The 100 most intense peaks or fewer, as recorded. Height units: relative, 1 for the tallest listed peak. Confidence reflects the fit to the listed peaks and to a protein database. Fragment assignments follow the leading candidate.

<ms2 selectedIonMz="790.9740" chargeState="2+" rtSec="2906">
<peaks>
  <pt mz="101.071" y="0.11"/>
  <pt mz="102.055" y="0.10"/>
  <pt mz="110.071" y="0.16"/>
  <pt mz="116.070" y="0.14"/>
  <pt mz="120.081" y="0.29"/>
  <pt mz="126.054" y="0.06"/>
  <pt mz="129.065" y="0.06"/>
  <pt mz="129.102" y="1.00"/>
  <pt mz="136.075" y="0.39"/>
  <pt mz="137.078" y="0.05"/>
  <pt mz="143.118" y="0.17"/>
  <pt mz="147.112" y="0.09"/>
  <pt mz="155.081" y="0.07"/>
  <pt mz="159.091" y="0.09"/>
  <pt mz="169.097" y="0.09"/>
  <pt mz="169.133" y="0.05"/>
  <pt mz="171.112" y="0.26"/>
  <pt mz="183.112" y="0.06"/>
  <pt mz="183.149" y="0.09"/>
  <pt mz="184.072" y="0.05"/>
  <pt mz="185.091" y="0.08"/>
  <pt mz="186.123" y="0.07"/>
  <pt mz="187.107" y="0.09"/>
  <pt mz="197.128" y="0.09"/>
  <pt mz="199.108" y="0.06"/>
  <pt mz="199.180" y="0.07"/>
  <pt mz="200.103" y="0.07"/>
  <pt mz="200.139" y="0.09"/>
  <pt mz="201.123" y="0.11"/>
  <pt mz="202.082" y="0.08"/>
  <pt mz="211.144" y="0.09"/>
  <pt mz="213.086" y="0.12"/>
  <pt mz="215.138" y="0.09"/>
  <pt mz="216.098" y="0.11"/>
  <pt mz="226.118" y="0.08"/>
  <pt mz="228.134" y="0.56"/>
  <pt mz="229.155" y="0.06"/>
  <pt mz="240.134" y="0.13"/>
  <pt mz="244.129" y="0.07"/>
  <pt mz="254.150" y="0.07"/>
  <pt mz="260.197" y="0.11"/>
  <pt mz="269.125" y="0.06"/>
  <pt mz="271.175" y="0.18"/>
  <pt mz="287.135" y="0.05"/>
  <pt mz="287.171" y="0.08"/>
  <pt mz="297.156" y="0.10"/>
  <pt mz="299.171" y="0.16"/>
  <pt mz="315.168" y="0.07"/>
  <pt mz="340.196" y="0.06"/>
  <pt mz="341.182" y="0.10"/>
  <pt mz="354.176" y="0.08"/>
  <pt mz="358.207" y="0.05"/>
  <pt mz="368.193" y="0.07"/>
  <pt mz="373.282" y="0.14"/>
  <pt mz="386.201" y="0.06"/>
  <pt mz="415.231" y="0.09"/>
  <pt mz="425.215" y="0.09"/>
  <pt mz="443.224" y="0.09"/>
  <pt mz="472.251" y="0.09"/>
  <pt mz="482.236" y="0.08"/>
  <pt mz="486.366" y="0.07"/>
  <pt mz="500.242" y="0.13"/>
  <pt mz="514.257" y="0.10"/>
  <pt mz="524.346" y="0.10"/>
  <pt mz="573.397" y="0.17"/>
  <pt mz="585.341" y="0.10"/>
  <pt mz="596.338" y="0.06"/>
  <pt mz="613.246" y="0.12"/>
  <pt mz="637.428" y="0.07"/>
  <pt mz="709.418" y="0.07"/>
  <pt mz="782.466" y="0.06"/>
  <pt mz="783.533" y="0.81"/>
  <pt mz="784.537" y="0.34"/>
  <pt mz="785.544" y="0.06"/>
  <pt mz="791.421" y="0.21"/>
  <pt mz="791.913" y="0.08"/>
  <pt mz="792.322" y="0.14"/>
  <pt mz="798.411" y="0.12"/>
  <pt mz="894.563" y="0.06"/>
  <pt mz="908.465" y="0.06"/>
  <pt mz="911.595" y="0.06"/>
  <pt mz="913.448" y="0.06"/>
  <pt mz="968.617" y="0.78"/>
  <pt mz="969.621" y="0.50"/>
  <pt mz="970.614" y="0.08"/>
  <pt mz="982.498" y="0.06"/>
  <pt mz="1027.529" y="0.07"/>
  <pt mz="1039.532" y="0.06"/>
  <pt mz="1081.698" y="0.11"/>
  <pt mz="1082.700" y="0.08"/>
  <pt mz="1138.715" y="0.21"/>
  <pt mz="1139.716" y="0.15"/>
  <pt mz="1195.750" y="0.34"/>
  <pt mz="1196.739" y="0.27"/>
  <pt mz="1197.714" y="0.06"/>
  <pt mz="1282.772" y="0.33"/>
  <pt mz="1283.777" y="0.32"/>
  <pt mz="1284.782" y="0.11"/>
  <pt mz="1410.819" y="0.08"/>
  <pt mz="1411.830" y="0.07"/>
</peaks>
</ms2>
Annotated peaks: 147.112 y(1) +K, 260.197 y(2) +L, 373.282 y(3) +L, 486.366 y(4) +L, 573.397 y(5) +S, 783.533 y(7) +PL, 911.595 y(8) +Q, 968.617 y(9) +G, 1081.698 y(10) +I, 1138.715 y(11) +G, 1195.750 y(12) +G, 1282.772 y(13) +S, 1410.819 y(15) +GA, 171.112 b(2) +VA, 228.134 b(3) +G, 299.171 b(4) +A, 386.201 b(5) +S, 443.224 b(6) +G, 500.242 b(7) +G, 798.411 b(10) +IGQ, 129.102 y(1)-H2O, 894.563 y(8)-NH3, 368.193 b(5)-H2O, 425.215 b(6)-H2O, 482.236 b(7)-H2O, 143.118 a(2), 200.139 a(3), 271.175 a(4), 358.207 a(5), 415.231 a(6), 472.251 a(7), 782.466 prec-NH3++, 129.065 int(AG), 183.112 int(LS-H2O), 183.149 int(PL-CO), 184.072 int(SGG-H2O), 200.103 int(AGA), 201.123 int(LS), 202.082 int(SGG), 211.144 int(PL), 216.098 int(GAS), 226.118 int(QP), 287.135 int(AGAS), 315.168 int(SGGI), 524.346 int(PLSLL), 637.428 int(PLSLLL), 101.071 immonium Q, 784.537 y(7) M+1, 785.544 y(7) M+2, 969.621 y(9) M+1, 1082.700 y(10) M+1, 1139.716 y(11) M+1, 1283.777 y(13) M+1, 1284.782 y(13) M+2, 1411.830 y(15) M+1
Assignment: VAGASGGIGQPLSLLLK [almost certain]
Mods: none; Molecular formula: C71H125N19O21; Monoisotopic mass: 1579.9297 Da; Error: +2.3 ppm; Matched intensity: 68%; Cleavages seen: 14 of 16; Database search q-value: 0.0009; From protein: Malate dehydrogenase, mitochondrial (LOC103509286, A0A3Q0IXQ7); Organism: Diaphorina citri; Residues the ladder does not order: V1-A2, P11-L12

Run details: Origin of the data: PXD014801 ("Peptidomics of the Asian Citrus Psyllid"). organism=Diaphorina citri. Sample preparation did not include digestion with a protease. Recorded on Orbitrap Fusion Lumos.